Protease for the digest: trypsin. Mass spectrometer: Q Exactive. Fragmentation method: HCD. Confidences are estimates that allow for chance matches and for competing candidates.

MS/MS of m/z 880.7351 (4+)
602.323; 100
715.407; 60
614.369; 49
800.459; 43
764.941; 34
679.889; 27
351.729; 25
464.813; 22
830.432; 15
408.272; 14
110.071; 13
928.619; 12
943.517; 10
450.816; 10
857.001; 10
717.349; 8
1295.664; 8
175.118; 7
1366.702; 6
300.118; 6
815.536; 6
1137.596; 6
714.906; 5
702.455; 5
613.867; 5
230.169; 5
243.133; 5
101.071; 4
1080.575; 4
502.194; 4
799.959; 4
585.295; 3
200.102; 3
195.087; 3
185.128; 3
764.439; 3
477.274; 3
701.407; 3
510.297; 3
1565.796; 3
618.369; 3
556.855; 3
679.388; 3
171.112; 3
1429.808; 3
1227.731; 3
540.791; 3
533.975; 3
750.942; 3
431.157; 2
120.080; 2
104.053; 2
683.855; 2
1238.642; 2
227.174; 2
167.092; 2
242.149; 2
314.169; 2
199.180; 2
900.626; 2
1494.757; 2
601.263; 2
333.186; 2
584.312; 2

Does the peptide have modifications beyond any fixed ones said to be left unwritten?
Yes, the peptide carries a TMT 6/10/11-plex tag on the N-terminus and a TMT 6/10/11-plex tag on K1.

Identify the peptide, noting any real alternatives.
[+229.1629]-K[+229.1629]DLLPSDMAVALLEAQAGTGHIIDPATSAR
Match confidence: near certain

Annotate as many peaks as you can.
y1 = 175.118; y3 = 333.186; y6 = 602.323; y7 = 717.349; y8 = 830.432; y9 = 943.517; y10 = 1080.575; y10++ = 540.791; y11 = 1137.596; y12 = 1238.642; y13 = 1295.664; y14 = 1366.702; y14++ = 683.855; y15 = 1494.757; y16 = 1565.796; b2 = 702.455; b2++ = 351.729; b3 = 815.536; b3++ = 408.272; b4 = 928.619; b4++ = 464.813; b6++ = 556.855; b7 = 1227.731; b7++ = 614.369; b8++ = 679.889; b9 = 1429.808; b9++ = 715.407; b10++ = 764.941; b11++ = 800.459; b12++ = 857.001; y6-H2O = 584.312; y6-NH3 = 585.295; a4 = 900.626; internal GH-CO = 167.092; internal AV = 171.112; internal AL = 185.128; internal GH = 195.087; internal LL-CO = 199.180; internal AQ = 200.102; internal LL = 227.174; internal AVA = 242.149; internal LE = 243.133; internal PSD = 300.118; internal LEA = 314.169; internal PSDM = 431.157; internal PSDMA = 502.194; internal PSDMAV = 601.263; imm Q = 101.071; imm M = 104.053; imm H = 110.071; intact tag = 230.169

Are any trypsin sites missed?
1, namely after K1.

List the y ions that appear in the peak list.
y1, y3, y6, y7, y8, y9, y10, y11, y12, y13, y14, y15 and y16.

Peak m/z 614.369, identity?
Assignment for m/z 614.369: b7++, i.e. the first 7 residues (KDLLPSD), charge 2+.

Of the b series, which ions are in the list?
b2, b3, b4, b6, b7, b8, b9, b10, b11 and b12.